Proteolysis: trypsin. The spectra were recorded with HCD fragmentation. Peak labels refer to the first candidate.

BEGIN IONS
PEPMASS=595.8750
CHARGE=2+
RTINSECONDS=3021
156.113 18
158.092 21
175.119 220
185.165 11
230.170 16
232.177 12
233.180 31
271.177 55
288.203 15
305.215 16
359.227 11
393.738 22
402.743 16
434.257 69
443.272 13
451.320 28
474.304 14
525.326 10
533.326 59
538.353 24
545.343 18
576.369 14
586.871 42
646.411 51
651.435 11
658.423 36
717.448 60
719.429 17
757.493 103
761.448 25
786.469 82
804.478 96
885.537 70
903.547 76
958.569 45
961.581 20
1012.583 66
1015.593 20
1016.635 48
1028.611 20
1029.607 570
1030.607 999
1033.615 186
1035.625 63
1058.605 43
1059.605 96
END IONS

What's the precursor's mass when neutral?
Evaluating 2 × (m/z − 1.00728) gives 1189.735 Da.

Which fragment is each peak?
| m/z | ion |
|---|---|
| 158.092 | y1-NH3 |
| 175.119 | y1 |
| 271.177 | y2-NH3 |
| 288.203 | y2 |
| 305.215 | tag ion |
| 434.257 | b1 |
| 474.304 | y4 |
| 533.326 | b2 |
| 545.343 | y5 |
| 586.871 | precursor-H2O 2+ |
| 646.411 | b3 |
| 658.423 | y6 |
| 717.448 | b4 |
| 757.493 | y7 |
| 786.469 | b5-H2O |
| 804.478 | b5 |
| 885.537 | b6-H2O |
| 903.547 | b6 |
| 1016.635 | b7 |

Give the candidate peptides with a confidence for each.
1. [TMTpro]-EVIASVIR | 99%

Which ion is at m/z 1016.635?
The peak at m/z 1016.635 belongs to b7, i.e. the first 7 residues (EVIASVI), charge 1+.